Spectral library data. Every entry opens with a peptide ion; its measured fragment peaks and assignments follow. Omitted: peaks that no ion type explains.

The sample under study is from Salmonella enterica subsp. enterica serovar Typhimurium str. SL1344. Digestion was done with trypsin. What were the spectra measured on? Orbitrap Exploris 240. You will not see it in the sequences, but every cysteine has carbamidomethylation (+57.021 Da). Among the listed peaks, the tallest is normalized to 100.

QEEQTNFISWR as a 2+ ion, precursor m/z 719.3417
175.120,"31" [y1]
241.082,"45" [b2-NH3]
448.230,"68" [y3]
708.369,"51" [y5]
710.840,"20" [parent-NH3 2+]
923.473,"95" [y7]
1051.537,"64" [y8]
1180.572,"100" [y9]
Match probability: 0.99